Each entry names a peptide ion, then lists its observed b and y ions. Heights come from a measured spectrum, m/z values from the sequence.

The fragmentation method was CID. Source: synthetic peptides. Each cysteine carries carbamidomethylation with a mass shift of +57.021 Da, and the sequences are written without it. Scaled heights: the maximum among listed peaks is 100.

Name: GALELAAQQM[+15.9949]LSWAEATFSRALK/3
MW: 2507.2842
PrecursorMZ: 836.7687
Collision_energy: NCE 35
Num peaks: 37
242.150 1 b3
244.171 1 y4(2+)
260.197 2 y2
331.234 1 y3
371.193 4 b4
447.264 1 y8(2+)
484.277 5 b5
487.335 1 y4
547.304 2 y10(2+)
555.314 10 b6
574.367 2 y5
626.351 11 b7
640.343 4 y11(2+)
683.859 5 y12(2+)
721.436 3 y6
740.401 11 y13(2+)
754.409 5 b8
877.948 13 y15(2+)
882.468 4 b9
893.520 1 y8
941.978 35 y16(2+)
977.496 100 y17(2+)
1013.015 74 y18(2+)
1022.563 3 y9
1029.503 2 b10
1069.557 27 y19(2+)
1093.600 1 y10
1134.078 15 y20(2+)
1142.587 2 b11
1190.620 4 y21(2+)
1229.620 1 b12
1279.679 1 y11
1366.711 1 y12
1415.699 1 b13
1615.778 1 b15
1686.816 1 b16
1934.932 1 b18

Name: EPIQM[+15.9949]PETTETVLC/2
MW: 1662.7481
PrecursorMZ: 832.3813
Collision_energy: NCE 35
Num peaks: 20
292.133 33 y2
391.201 3 y3
468.245 1 b4
492.249 6 y4
615.281 11 b5
621.291 4 y5
712.333 3 b6
722.339 5 y6
823.387 17 y7
841.376 2 b7
942.424 6 b8
1043.471 7 b9
1049.482 15 y9
1172.514 9 b10
1196.517 1 y10
1273.562 7 b11
1324.576 4 y11
1372.630 100 b12
1437.660 1 y12
1485.714 27 b13

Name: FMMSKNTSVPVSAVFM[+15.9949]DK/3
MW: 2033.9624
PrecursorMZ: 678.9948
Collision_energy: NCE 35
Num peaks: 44
205.091 1 y3(2+)
262.140 1 y2
279.116 1 b2
313.145 1 b5(2+)
328.160 1 y5(2+)
363.678 1 y6(2+)
370.167 1 b6(2+)
407.194 1 y7(2+)
409.175 2 y3
410.157 2 b3
456.728 1 y8(2+)
464.207 2 b8(2+)
497.189 4 b4
505.255 100 y9(2+)
513.741 6 b9(2+)
554.789 3 y10(2+)
556.244 9 y4
562.267 2 b10(2+)
598.305 3 y11(2+)
611.802 5 b11(2+)
625.284 1 b5
648.829 2 y12(2+)
655.312 12 y5
655.318 12 b12(2+)
690.836 1 b13(2+)
705.850 1 y13(2+)
726.349 6 y6
739.327 3 b6
740.370 5 b14(2+)
813.381 16 y7
813.414 16 y15(2+)
840.374 2 b7
878.934 9 y16(2+)
912.450 3 y8
927.406 4 b8
944.454 2 y17(2+)
944.936 2 b17(2+)
1009.502 25 y9
1026.475 34 b9
1108.571 1 y10
1123.527 1 b10
1195.603 1 y11
1222.596 1 b11
1410.693 1 y13

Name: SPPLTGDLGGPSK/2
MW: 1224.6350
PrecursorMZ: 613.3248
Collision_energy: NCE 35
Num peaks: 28
185.092 6 b2
234.145 1 y2
282.145 4 b3
331.198 2 y3
337.179 1 y7(2+)
365.690 1 y8(2+)
388.219 4 y4
395.229 10 b4
416.214 1 y9(2+)
445.241 6 y5
472.756 1 y10(2+)
496.277 14 b5
521.282 78 y11(2+)
553.298 2 b6
558.325 11 y6
569.809 39 y12(2+)
668.325 5 b7
673.352 5 y7
730.373 36 y8
781.409 4 b8
831.421 40 y9
838.430 3 b9
895.452 2 b10
944.505 13 y10
992.505 1 b11
1041.557 100 y11
1079.537 2 b12
1138.610 1 y12

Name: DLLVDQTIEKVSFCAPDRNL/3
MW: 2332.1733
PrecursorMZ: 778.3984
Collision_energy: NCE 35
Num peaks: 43
229.118 11 b2
246.145 5 y2
259.140 1 y4(2+)
342.202 10 b3
343.185 17 y6(2+)
402.246 5 y3
423.200 6 y7(2+)
441.271 10 b4
517.273 9 y4
540.251 7 y9(2+)
556.298 6 b5
578.316 26 b10(2+)
589.785 10 y10(2+)
614.326 100 y5
627.851 21 b11(2+)
653.832 15 y11(2+)
671.367 47 b12(2+)
684.356 37 b6
685.363 61 y6
718.354 12 y12(2+)
744.901 18 b13(2+)
824.916 23 b14(2+)
825.419 37 y14(2+)
845.393 25 y7
860.435 68 b15(2+)
889.449 9 y15(2+)
898.488 16 b8
908.961 16 b16(2+)
946.962 30 y16(2+)
966.475 7 b17(2+)
992.462 14 y8
996.496 38 y17(2+)
1027.531 16 b9
1044.525 80 b18(2+)
1053.038 31 y18(2+)
1079.494 22 y9
1109.580 14 y19(2+)
1155.626 5 b10
1178.562 2 y10
1254.694 9 b11
1341.726 8 b12
1488.794 2 b13
1649.832 1 y14

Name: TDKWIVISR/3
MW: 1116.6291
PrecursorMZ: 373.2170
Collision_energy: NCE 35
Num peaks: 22
173.092 4 b3(2+)
175.119 50 y1
188.121 28 y3(2+)
217.082 6 b2
237.655 65 y4(2+)
262.151 80 y2
266.132 2 b4(2+)
294.197 4 y5(2+)
322.674 39 b5(2+)
345.177 9 b3
375.235 1 y3
387.237 1 y6(2+)
428.750 22 b7(2+)
451.285 26 y7(2+)
472.266 1 b8(2+)
474.303 100 y4
508.798 11 y8(2+)
531.256 14 b4
587.388 1 y5
644.340 87 b5
743.409 28 b6
773.467 1 y6

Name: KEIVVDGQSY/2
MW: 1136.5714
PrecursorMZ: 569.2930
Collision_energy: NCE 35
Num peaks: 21
182.081 29 y1
258.145 17 b2
269.113 65 y2
285.186 1 b5(2+)
371.211 43 b7(2+)
371.229 43 b3
397.172 7 y3
435.240 15 b8(2+)
454.193 4 y4
470.297 100 b4
478.756 79 b9(2+)
569.220 2 y5
569.366 2 b5
668.289 63 y6
684.393 10 b6
741.414 17 b7
767.357 30 y7
869.473 84 b8
880.441 5 y8
956.505 42 b9
1009.484 58 y9

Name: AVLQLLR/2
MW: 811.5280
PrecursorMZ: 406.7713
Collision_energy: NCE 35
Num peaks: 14
171.113 30 b2
175.119 14 y1
265.176 1 y4(2+)
284.197 13 b3
288.203 12 y2
321.719 85 y5(2+)
371.253 6 y6(2+)
401.287 18 y3
412.255 1 b4
525.340 9 b5
529.346 32 y4
638.424 17 b6
642.430 100 y5
741.498 1 y6

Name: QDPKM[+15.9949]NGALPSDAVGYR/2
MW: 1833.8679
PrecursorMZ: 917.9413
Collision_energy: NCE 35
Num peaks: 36
338.182 1 y2
341.146 1 b3
395.204 1 y3
432.714 1 y8(2+)
469.241 1 b4
486.234 1 b9(2+)
489.256 1 y9(2+)
494.272 1 y4
565.309 5 y5
616.276 1 b5
680.336 1 y6
683.825 1 y13(2+)
730.319 1 b6
747.872 1 y14(2+)
749.354 1 b15(2+)
767.368 1 y7
787.340 1 b7
796.398 100 y15(2+)
830.885 1 b16(2+)
858.377 1 b8
864.421 11 y8
971.461 1 b9
977.505 3 y9
1048.542 1 y10
1068.514 1 b10
1105.564 1 y11
1155.546 1 b11
1219.607 1 y12
1270.573 1 b12
1341.610 1 b13
1366.642 1 y13
1440.679 1 b14
1494.737 1 y14
1497.700 1 b15
1591.790 1 y15
1660.764 1 b16

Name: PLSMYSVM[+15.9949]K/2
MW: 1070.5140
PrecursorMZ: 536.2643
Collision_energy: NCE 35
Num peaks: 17
211.144 18 b2
294.148 4 y2
298.176 13 b3
322.160 2 y5(2+)
393.217 3 y3
429.217 12 b4
431.196 3 y7(2+)
480.249 16 y4
487.738 6 y8(2+)
592.280 6 b5
643.312 48 y5
679.312 2 b6
774.352 13 y6
778.380 2 b7
861.384 100 y7
925.416 8 b8
974.469 17 y8

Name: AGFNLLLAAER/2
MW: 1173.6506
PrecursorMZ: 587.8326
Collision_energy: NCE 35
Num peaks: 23
175.119 2 y1
276.134 2 b3
304.162 16 y2
336.706 1 y6(2+)
375.199 45 y3
390.177 6 b4
393.248 1 y7(2+)
446.236 66 y4
450.269 2 y8(2+)
503.261 32 b5
523.803 13 y9(2+)
552.314 3 y10(2+)
559.320 100 y5
616.345 26 b6
672.404 78 y6
729.429 29 b7
785.488 15 y7
800.466 26 b8
871.504 12 b9
899.531 15 y8
1000.546 6 b10
1046.599 1 y9
1103.621 1 y10